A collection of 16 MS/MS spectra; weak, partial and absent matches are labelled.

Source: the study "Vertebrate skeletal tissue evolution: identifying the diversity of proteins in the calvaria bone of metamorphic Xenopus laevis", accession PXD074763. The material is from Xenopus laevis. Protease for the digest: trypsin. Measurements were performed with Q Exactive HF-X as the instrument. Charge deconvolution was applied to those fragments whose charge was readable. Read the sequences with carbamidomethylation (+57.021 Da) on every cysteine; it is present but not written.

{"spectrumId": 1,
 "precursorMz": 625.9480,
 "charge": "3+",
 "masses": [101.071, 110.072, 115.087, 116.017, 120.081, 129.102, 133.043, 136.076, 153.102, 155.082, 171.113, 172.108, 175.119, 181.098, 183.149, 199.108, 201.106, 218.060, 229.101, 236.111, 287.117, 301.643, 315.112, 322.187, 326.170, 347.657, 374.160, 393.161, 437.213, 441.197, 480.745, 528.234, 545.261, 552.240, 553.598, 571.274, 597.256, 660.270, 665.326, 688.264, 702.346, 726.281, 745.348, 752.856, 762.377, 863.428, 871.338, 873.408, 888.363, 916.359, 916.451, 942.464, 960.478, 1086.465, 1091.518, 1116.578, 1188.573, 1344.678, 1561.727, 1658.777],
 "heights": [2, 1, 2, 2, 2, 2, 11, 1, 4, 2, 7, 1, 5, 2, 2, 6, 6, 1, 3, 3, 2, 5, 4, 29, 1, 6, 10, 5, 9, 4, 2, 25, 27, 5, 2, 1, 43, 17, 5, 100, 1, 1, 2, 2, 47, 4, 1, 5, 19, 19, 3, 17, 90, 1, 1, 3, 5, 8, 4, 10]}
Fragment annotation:
m/z 175.119: y1
m/z 322.187: y2
m/z 437.213: y3
m/z 552.240: y4
m/z 665.326: y5
m/z 762.377: y6
m/z 863.428: y7
m/z 960.478: y8
m/z 480.745: y8^2
m/z 1091.518: y9
m/z 1188.573: y10
m/z 374.160: b3
m/z 236.111: b4^2
m/z 528.234: b5
m/z 688.264: b6
m/z 393.161: b7^2
m/z 916.359: b8
m/z 745.348: y6-NH3
m/z 942.464: y8-H2O
m/z 597.256: b11-H2O^2
m/z 660.270: a6
m/z 888.363: a8
m/z 155.082: int PG
m/z 171.113: int PT-CO
m/z 181.098: int PT-H2O
m/z 199.108: int PT
m/z 201.106: int PM-CO
m/z 218.060: int GC
m/z 229.101: int PM
m/z 315.112: int GCP
m/z 326.170: int PLD
m/z 441.197: int PLDD
m/z 120.081: imm. F
m/z 133.043: imm. C(cam)
Interpretation: RGCPGCPMPTPLDDFR 0.99

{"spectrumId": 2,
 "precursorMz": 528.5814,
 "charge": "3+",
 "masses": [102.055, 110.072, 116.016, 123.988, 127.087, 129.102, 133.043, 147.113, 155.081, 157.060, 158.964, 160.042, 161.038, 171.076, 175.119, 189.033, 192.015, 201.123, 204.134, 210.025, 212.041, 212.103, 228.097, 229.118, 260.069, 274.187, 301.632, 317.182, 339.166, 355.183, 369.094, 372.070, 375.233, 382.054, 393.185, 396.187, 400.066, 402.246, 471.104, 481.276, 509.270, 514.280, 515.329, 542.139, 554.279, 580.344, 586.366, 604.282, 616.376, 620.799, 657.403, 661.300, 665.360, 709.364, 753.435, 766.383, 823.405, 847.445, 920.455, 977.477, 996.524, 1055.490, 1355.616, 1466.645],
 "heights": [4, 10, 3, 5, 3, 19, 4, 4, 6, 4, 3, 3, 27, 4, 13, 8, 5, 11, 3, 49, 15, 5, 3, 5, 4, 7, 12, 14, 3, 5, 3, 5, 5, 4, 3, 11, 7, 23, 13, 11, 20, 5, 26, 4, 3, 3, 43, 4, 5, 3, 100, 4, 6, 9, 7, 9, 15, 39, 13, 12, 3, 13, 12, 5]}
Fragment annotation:
m/z 175.119: y1
m/z 375.233: y3
m/z 616.376: y5
m/z 753.435: y6
m/z 996.524: y8
m/z 620.799: y10^2
m/z 1355.616: y11
m/z 229.118: b2
m/z 554.279: y9-H2O^2
m/z 1466.645: y12-H2O
m/z 201.123: a2
m/z 102.055: imm. E
m/z 110.072: imm. H
Interpretation: VEDDENEHQLSLR 0.90

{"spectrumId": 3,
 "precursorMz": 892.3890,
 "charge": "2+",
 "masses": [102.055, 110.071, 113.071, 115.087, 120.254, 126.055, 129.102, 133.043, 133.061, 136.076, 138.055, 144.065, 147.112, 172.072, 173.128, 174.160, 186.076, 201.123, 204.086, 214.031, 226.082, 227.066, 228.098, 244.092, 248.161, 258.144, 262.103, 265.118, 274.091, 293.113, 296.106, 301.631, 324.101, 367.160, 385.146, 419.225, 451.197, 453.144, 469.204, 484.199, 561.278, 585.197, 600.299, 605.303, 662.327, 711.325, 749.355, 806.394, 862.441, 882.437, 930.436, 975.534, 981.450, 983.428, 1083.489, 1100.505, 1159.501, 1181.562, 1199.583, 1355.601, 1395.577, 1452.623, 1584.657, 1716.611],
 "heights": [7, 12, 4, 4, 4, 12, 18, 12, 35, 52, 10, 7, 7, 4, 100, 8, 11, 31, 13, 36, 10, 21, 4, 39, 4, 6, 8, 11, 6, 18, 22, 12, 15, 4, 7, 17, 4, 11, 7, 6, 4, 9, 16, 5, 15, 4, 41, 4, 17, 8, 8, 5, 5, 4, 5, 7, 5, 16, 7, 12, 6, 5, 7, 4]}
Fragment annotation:
m/z 133.061: y1
m/z 262.103: y2
m/z 585.197: y4
m/z 201.123: b2
m/z 258.144: b3
m/z 1100.505: b10
m/z 1199.583: b11
m/z 600.299: b11^2
m/z 244.092: y2-H2O
m/z 1395.577: y11-NH3
m/z 469.204: b5-NH3
m/z 1083.489: b10-NH3
m/z 1181.562: b11-H2O
m/z 173.128: a2
m/z 172.072: int GN
m/z 265.118: int YE-CO
m/z 293.113: int YE
m/z 296.106: int CY-CO
m/z 324.101: int CY
m/z 453.144: int CYE
m/z 484.199: int HSVC
m/z 102.055: imm. E
m/z 110.071: imm. H
m/z 133.043: imm. C(cam)
m/z 136.076: imm. Y
Interpretation: SLGNNYNLHSVCYEN 0.90

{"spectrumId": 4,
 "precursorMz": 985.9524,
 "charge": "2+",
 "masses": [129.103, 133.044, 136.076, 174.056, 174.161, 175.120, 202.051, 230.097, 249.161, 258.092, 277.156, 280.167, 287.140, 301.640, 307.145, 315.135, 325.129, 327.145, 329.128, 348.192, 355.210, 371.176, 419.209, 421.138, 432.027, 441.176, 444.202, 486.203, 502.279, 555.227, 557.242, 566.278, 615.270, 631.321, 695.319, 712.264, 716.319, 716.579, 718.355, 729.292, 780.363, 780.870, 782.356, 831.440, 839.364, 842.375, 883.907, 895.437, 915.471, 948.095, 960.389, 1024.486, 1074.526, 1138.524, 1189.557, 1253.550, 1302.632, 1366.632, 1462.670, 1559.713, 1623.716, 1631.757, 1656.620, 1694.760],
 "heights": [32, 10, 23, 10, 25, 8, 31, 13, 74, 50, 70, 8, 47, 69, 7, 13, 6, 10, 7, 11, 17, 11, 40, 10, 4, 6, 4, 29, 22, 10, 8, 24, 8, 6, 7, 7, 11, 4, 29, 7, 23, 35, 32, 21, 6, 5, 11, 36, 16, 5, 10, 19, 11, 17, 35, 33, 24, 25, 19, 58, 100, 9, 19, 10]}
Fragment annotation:
m/z 175.120: y1
m/z 419.209: y3
m/z 566.278: y4
m/z 695.319: y5
m/z 782.356: y6
m/z 895.437: y7
m/z 1024.486: y8
m/z 1138.524: y9
m/z 1253.550: y10
m/z 1366.632: y11
m/z 1623.716: y13
m/z 1694.760: y14
m/z 277.156: b2
m/z 348.192: b3
m/z 718.355: b6
m/z 1189.557: b10
m/z 355.210: y3-CH4SO
m/z 502.279: y4-CH4SO
m/z 631.321: y5-CH4SO
m/z 831.440: y7-CH4SO
m/z 1074.526: y9-CH4SO
m/z 1302.632: y11-CH4SO
m/z 1462.670: y12-CH4SO
m/z 1559.713: y13-CH4SO
m/z 839.364: y14-NH3^2
m/z 1631.757: b14-H2O
m/z 249.161: a2
m/z 230.097: int PC-CO
m/z 258.092: int PC
m/z 329.128: int APC
m/z 371.176: int PCL
m/z 486.203: int PCLD
m/z 729.292: int PCLDNE
m/z 133.044: imm. C(cam)
m/z 136.076: imm. Y
Interpretation: YIAPCLDNELSEFPM[Oxidation]R 0.99

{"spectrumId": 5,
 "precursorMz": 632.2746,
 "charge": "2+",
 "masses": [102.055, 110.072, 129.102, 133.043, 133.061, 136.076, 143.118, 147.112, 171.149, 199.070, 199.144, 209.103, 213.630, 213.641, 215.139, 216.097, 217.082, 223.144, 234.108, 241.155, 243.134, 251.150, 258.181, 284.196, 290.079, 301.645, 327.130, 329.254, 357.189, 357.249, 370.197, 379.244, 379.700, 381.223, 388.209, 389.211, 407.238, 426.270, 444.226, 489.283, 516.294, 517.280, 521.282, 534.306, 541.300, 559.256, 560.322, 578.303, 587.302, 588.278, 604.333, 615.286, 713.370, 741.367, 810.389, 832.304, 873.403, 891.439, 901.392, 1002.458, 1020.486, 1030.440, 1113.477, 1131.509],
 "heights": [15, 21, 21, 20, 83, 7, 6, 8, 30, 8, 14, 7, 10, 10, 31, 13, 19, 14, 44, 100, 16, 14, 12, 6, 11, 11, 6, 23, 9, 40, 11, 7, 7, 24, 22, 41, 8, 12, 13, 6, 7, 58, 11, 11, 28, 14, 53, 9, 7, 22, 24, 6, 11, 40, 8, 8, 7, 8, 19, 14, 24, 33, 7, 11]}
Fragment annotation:
m/z 133.061: y1
m/z 234.108: y2
m/z 199.144: b2
m/z 407.238: b4
m/z 521.282: b5
m/z 578.303: b6
m/z 741.367: b7
m/z 901.392: b8
m/z 1030.440: b9
m/z 216.097: y2-H2O
m/z 217.082: y2-NH3
m/z 1113.477: b10-H2O
m/z 171.149: a2
m/z 379.244: a4
m/z 713.370: a7
m/z 873.403: a8
m/z 102.055: imm. E
m/z 110.072: imm. H
m/z 133.043: imm. C(cam)
m/z 136.076: imm. Y
Interpretation: VVAHNGYCETN 0.99

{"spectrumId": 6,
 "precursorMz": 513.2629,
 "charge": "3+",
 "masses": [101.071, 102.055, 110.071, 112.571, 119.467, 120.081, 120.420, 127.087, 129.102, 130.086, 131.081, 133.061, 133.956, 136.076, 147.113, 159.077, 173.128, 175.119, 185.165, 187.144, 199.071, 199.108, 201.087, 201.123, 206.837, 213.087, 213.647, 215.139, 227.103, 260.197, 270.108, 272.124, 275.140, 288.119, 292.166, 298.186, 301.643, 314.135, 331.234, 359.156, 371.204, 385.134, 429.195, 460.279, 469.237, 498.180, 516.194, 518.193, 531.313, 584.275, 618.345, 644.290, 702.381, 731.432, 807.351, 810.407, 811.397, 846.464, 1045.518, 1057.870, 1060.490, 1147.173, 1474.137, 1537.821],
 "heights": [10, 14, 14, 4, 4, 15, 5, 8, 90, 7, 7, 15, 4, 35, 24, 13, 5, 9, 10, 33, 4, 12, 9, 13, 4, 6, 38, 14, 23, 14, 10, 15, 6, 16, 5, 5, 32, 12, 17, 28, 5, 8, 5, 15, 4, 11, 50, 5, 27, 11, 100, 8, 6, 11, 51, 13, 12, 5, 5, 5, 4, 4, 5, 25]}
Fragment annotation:
m/z 147.113: y1
m/z 260.197: y2
m/z 331.234: y3
m/z 460.279: y4
m/z 531.313: y5
m/z 618.345: y6
m/z 731.432: y7
m/z 846.464: y8
m/z 292.166: b2
m/z 807.351: b7
m/z 129.102: y1-H2O
m/z 130.086: y1-NH3
m/z 275.140: b2-NH3
m/z 371.204: b3-H2O
m/z 1060.490: b10-H2O
m/z 270.108: int SAE-H2O
m/z 272.124: int AEA
m/z 288.119: int SAE
m/z 314.135: int PES
m/z 359.156: int SAEA
m/z 516.194: int PESSD
m/z 102.055: imm. E
m/z 136.076: imm. Y
Interpretation: YKPESSDLSAEAIK 0.99

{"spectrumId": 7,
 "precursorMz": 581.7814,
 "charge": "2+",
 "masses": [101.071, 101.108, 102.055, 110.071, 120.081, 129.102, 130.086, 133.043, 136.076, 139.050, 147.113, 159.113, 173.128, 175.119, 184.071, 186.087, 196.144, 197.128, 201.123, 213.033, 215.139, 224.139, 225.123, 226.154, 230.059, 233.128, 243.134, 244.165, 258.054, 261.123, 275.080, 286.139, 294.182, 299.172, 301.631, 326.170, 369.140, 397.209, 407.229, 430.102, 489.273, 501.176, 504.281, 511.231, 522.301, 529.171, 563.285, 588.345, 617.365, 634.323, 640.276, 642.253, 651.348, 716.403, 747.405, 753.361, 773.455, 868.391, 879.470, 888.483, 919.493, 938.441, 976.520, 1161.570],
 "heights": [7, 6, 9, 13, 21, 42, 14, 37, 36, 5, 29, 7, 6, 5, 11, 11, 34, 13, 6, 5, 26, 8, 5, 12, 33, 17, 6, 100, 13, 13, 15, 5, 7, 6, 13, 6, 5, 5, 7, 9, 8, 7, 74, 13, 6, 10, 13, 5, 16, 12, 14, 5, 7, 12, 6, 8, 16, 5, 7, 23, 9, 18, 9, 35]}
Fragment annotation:
m/z 147.113: y1
m/z 294.182: y2
m/z 511.231: y4
m/z 640.276: y5
m/z 753.361: y6
m/z 938.441: y8
m/z 225.123: b2
m/z 129.102: y1-H2O
m/z 130.086: y1-NH3
m/z 634.323: b6-H2O
m/z 197.128: a2
m/z 101.071: imm. Q
m/z 101.108: imm. K
m/z 102.055: imm. E
m/z 120.081: imm. F
m/z 133.043: imm. C(cam)
Interpretation: [Gln->pyro-Glu]-QIGQIEGCFK 0.99

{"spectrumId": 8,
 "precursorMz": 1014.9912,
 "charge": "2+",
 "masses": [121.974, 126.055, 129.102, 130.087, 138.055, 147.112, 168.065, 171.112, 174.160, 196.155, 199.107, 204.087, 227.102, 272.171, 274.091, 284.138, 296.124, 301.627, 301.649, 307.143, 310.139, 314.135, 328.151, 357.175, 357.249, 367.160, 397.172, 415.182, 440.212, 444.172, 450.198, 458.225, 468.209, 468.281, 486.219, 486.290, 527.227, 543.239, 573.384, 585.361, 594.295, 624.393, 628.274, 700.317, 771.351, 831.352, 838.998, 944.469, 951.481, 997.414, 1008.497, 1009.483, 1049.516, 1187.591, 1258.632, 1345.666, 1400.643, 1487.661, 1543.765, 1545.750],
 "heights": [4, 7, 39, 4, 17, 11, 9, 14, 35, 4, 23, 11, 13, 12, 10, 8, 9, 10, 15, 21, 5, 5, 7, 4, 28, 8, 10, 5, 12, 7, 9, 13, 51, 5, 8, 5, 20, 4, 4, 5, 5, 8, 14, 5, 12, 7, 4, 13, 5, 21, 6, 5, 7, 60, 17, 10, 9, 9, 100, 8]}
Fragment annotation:
m/z 147.112: y1
m/z 357.249: y3
m/z 486.290: y4
m/z 585.361: y5
m/z 1187.591: y10
m/z 594.295: y10^2
m/z 1258.632: y11
m/z 1345.666: y12
m/z 1543.765: y14
m/z 199.107: b2
m/z 328.151: b3
m/z 415.182: b4
m/z 486.219: b5
m/z 771.351: b8
m/z 129.102: y1-H2O
m/z 130.087: y1-NH3
m/z 468.281: y4-H2O
m/z 944.469: y8-NH3
m/z 310.139: b3-H2O
m/z 397.172: b4-H2O
m/z 468.209: b5-H2O
m/z 171.112: a2
m/z 458.225: a5
m/z 227.102: int PE
m/z 296.124: int PES-H2O
m/z 314.135: int PES
m/z 357.175: int SAPT
Interpretation: TPESAPTSAPENFDVEPIK 0.70; alternatively TPESAPTSAPENFDVEPLK 0.30
The I/L forms fit the peaks equally well.

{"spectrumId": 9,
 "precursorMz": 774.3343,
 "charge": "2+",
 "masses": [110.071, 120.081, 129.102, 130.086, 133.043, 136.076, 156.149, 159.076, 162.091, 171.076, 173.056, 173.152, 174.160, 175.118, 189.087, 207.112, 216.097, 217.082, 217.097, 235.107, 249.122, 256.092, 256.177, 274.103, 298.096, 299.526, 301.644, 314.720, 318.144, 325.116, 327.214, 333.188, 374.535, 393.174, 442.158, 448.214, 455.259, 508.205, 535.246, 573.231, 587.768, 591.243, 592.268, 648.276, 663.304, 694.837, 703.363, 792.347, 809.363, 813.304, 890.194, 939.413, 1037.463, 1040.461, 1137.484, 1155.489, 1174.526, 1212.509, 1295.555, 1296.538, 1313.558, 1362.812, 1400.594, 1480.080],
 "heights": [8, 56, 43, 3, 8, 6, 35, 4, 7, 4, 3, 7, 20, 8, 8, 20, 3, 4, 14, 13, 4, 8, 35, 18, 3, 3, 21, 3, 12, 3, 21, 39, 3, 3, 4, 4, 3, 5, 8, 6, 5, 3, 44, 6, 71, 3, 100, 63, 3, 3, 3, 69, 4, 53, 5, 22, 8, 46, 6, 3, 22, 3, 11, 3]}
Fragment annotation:
m/z 175.118: y1
m/z 333.188: y3
m/z 448.214: y4
m/z 535.246: y5
m/z 592.268: y6
m/z 663.304: y7
m/z 792.347: y8
m/z 939.413: y9
m/z 1040.461: y10
m/z 1155.489: y11
m/z 1212.509: y12
m/z 1313.558: y13
m/z 1400.594: y14
m/z 235.107: b2
m/z 393.174: b4
m/z 508.205: b5
m/z 1137.484: y11-H2O
m/z 1295.555: y13-H2O
m/z 1296.538: y13-NH3
m/z 648.276: y13-H2O^2
m/z 217.097: b2-H2O
m/z 318.144: b3-H2O
m/z 591.243: b6-H2O
m/z 207.112: a2
m/z 159.076: int TG
m/z 171.076: int ST-H2O
m/z 173.056: int GD
m/z 189.087: int ST
m/z 216.097: int AGS
m/z 217.082: int DT
m/z 249.122: int TF
m/z 256.092: int TGD-H2O
m/z 274.103: int TGD
m/z 120.081: imm. F
Interpretation: FSTGDTFEAGSDGTR 0.99

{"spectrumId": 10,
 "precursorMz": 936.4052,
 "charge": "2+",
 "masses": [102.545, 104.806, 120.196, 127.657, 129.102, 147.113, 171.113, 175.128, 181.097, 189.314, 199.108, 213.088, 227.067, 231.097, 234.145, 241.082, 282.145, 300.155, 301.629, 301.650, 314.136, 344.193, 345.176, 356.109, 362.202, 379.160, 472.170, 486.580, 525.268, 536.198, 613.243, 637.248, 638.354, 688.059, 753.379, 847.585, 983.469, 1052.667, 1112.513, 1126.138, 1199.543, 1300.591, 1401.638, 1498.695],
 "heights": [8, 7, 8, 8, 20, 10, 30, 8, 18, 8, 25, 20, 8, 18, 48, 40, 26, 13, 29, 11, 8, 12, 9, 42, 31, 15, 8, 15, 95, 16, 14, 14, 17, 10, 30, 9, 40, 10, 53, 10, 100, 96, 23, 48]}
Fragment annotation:
m/z 147.113: y1
m/z 234.145: y2
m/z 362.202: y3
m/z 525.268: y4
m/z 638.354: y5
m/z 753.379: y6
m/z 983.469: y8
m/z 1112.513: y9
m/z 1199.543: y10
m/z 1300.591: y11
m/z 1401.638: y12
m/z 1498.695: y13
m/z 129.102: y1-H2O
m/z 344.193: y3-H2O
m/z 345.176: y3-NH3
m/z 241.082: b2-H2O
m/z 356.109: b3-H2O
m/z 231.097: a2
m/z 171.113: int PT-CO
m/z 181.097: int PT-H2O
m/z 199.108: int PT
m/z 213.088: int DP
m/z 282.145: int PTT-H2O
m/z 300.155: int PTT
m/z 314.136: int DPT
m/z 379.160: int YQS
Interpretation: EEDPTTSETEDIYQSK 0.99

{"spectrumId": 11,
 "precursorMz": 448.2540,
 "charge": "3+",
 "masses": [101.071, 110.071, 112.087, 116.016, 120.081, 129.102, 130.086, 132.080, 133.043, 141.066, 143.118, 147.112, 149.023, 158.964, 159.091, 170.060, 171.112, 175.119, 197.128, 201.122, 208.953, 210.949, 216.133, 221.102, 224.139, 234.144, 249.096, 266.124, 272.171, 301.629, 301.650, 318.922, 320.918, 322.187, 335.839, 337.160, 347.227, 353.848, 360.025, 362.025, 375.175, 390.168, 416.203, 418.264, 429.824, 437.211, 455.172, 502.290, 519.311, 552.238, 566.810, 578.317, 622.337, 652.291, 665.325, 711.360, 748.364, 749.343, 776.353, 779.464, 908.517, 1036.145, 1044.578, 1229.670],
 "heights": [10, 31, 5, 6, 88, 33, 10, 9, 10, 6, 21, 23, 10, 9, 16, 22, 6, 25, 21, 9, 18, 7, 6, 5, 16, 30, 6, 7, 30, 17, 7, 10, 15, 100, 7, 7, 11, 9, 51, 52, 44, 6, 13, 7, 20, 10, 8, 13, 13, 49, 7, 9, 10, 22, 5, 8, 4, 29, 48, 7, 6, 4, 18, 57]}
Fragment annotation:
m/z 147.112: y1
m/z 234.144: y2
m/z 347.227: y3
m/z 418.264: y4
m/z 519.311: y5
m/z 779.464: y7
m/z 1044.578: y9
m/z 622.337: y11^2
m/z 171.112: b2
m/z 711.360: b6
m/z 129.102: y1-H2O
m/z 130.086: y1-NH3
m/z 216.133: y2-H2O
m/z 201.122: y4-NH3^2
m/z 502.290: y5-NH3
m/z 143.118: a2
m/z 337.160: int AQH
m/z 101.071: imm. Q
m/z 110.071: imm. H
m/z 120.081: imm. F
Interpretation: VAQHQFLTAISK 0.99

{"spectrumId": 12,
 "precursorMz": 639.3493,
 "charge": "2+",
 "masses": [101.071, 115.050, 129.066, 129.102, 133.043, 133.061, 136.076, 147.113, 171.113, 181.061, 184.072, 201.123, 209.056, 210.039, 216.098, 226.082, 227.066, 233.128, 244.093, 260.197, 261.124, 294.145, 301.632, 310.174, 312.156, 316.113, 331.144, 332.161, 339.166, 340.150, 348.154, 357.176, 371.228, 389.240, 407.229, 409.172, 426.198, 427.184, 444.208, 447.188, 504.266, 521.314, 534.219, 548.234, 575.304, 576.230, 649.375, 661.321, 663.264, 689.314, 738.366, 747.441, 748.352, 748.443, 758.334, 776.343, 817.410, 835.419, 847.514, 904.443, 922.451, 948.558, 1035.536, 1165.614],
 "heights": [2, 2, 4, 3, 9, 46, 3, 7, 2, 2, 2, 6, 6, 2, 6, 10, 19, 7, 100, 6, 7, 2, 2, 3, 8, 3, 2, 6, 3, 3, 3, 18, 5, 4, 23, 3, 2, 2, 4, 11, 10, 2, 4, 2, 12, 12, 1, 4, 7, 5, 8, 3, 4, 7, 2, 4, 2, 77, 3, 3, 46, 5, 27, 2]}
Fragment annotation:
m/z 147.113: y1
m/z 310.174: y2
m/z 407.229: y3
m/z 747.441: y6
m/z 171.113: b2
m/z 331.144: b3
m/z 129.102: y1-H2O
m/z 101.071: imm. Q
m/z 133.043: imm. C(cam)
m/z 136.076: imm. Y
Interpretation: LGCTVVQIPYK 0.90

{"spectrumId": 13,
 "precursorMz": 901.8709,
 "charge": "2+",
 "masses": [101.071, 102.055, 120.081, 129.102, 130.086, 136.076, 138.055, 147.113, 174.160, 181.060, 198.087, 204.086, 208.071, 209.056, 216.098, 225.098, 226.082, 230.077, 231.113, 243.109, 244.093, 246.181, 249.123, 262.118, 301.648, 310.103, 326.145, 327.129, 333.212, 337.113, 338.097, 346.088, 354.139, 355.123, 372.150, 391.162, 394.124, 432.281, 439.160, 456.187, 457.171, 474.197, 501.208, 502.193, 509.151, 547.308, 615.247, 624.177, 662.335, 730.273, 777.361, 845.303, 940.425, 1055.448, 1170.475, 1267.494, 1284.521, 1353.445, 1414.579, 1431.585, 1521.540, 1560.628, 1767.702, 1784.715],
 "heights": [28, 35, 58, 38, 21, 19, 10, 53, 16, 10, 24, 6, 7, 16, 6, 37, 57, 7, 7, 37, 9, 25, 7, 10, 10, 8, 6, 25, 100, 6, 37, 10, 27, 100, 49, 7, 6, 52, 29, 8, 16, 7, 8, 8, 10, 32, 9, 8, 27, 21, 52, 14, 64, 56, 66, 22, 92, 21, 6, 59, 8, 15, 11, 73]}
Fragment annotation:
m/z 147.113: y1
m/z 246.181: y2
m/z 333.212: y3
m/z 432.281: y4
m/z 547.308: y5
m/z 662.335: y6
m/z 777.361: y7
m/z 940.425: y8
m/z 1055.448: y9
m/z 1170.475: y10
m/z 1284.521: y11
m/z 1431.585: y12
m/z 1560.628: y13
m/z 243.109: b2
m/z 372.150: b3
m/z 129.102: y1-H2O
m/z 130.086: y1-NH3
m/z 1267.494: y11-NH3
m/z 225.098: b2-H2O
m/z 226.082: b2-NH3
m/z 354.139: b3-H2O
m/z 355.123: b3-NH3
m/z 501.208: b4-H2O
m/z 502.193: b4-NH3
m/z 615.247: b5-H2O
m/z 730.273: b6-H2O
m/z 845.303: b7-H2O
m/z 1353.445: b11-H2O
m/z 101.071: a1
m/z 216.098: int NE-CO
m/z 230.077: int ND
m/z 244.093: int NE
m/z 262.118: int FN
m/z 346.088: int DDD
m/z 391.162: int NEF
m/z 394.124: int DDY
m/z 509.151: int DDYD
m/z 102.055: imm. E
m/z 120.081: imm. F
m/z 136.076: imm. Y
Interpretation: QNEFNDDYDDDVSVK 0.99

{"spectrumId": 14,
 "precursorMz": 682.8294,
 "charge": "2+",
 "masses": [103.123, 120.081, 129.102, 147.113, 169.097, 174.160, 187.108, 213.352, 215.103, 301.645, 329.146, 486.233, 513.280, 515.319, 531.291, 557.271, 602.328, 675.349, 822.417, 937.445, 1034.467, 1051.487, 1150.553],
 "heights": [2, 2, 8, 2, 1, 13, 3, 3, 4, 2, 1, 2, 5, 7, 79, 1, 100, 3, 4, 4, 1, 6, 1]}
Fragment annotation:
m/z 147.113: y1
m/z 515.319: y5
m/z 675.349: y6
m/z 822.417: y7
m/z 937.445: y8
m/z 1051.487: y9
m/z 1150.553: y10
m/z 215.103: b2
m/z 129.102: y1-H2O
m/z 1034.467: y9-NH3
m/z 187.108: a2
m/z 120.081: imm. F
Interpretation: VDVNDFCPTGLK 0.90

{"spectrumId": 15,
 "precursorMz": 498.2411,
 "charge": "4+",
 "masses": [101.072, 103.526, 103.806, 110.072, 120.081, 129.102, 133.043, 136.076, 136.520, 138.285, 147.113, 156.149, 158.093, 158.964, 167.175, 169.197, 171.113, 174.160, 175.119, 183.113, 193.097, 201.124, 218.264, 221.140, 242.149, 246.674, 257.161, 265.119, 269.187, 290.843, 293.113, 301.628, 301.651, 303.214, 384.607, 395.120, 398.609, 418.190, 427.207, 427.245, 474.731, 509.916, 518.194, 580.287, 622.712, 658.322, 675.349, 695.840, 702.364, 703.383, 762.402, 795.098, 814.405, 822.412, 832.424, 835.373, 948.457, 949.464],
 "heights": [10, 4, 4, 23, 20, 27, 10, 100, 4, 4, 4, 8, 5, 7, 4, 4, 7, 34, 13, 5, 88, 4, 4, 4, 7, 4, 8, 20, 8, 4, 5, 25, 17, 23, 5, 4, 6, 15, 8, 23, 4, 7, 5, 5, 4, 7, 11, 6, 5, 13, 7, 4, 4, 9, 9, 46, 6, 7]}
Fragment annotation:
m/z 175.119: y1
m/z 303.214: y2
m/z 675.349: y5
m/z 835.373: y6
m/z 418.190: y6^2
m/z 948.457: y7
m/z 474.731: y7^2
m/z 695.840: y12^2
m/z 509.916: y13^3
m/z 158.093: y1-NH3
m/z 658.322: y5-NH3
m/z 193.097: a2
m/z 265.119: int YE-CO
m/z 293.113: int YE
m/z 101.072: imm. Q
m/z 110.072: imm. H
m/z 133.043: imm. C(cam)
m/z 136.076: imm. Y
Interpretation: GYELHGASQVICQEDKR 0.90

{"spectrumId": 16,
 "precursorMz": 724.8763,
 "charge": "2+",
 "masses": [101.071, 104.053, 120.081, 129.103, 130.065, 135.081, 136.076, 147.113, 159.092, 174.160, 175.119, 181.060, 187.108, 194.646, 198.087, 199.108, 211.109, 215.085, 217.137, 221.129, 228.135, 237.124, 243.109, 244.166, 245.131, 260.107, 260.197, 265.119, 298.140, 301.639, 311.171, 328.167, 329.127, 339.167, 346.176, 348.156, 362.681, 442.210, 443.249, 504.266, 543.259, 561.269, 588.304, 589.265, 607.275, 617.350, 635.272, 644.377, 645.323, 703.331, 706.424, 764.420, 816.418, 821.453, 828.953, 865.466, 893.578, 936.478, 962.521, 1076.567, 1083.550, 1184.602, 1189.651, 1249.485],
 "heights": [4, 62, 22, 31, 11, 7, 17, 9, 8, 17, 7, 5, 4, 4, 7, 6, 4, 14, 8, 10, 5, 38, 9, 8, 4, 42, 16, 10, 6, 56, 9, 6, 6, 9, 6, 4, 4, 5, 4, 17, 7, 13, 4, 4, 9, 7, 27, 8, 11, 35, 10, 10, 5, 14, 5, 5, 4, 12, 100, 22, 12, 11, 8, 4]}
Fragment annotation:
m/z 147.113: y1
m/z 260.197: y2
m/z 504.266: y4
m/z 617.350: y5
m/z 764.420: y6
m/z 865.466: y7
m/z 962.521: y8
m/z 1076.567: y9
m/z 1189.651: y10
m/z 260.107: b3
m/z 129.103: y1-H2O
m/z 101.071: a2
m/z 328.167: int PTF-H2O
m/z 346.176: int PTF
m/z 588.304: int PTFIE
m/z 703.331: int PTFIED
m/z 104.053: imm. M
m/z 120.081: imm. F
Interpretation: GAMLNPTFIEDIK 0.99